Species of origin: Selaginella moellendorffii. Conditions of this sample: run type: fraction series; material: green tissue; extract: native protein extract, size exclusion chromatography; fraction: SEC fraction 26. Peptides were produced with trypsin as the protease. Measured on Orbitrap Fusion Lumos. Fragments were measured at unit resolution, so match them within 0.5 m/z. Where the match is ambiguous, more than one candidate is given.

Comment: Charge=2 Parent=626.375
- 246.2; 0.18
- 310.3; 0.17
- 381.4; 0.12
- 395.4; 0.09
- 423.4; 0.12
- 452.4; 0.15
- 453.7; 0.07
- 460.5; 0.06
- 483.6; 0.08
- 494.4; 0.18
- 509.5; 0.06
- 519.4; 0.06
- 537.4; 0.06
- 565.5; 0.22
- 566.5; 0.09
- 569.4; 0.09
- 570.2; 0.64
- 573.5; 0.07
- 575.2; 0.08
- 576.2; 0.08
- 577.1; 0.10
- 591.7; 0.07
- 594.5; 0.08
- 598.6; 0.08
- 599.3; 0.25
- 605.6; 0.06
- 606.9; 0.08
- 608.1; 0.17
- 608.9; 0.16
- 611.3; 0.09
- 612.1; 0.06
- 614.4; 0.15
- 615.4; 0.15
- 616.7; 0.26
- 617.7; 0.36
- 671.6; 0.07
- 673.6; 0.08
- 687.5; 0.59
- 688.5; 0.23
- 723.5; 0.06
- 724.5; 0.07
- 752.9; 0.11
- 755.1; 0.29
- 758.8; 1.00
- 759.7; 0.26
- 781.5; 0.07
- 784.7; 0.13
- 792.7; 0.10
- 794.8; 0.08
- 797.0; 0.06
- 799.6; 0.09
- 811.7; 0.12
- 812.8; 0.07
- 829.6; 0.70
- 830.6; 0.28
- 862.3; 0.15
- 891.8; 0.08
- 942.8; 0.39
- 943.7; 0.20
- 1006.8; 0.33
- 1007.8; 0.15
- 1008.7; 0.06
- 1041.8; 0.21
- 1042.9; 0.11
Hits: {"IPVIAAGGIVDAR": 0.99}
Modified residues: none | Theoretical neutral mass: 1250.7347 Da | Matched intensity: 62% | Residues whose order the peaks leave open: A12-R13
Identified fragments:
y2	246.2
b3	310.3
a4	395.4
b4	423.4
y4	460.5
b5	494.4
b6	565.5
b6 iso1	566.5
y12^2	570.2
y5	573.5
parent-H2O^2	617.7
y7	687.5
y7 iso1	688.5
y8	758.8
y8 iso1	759.7
b9	792.7
y9	829.6
y9 iso1	830.6
b10	891.8
y10	942.8
y10 iso1	943.7
b11	1006.8
b11 iso1	1007.8
y11	1041.8
y11 iso1	1042.9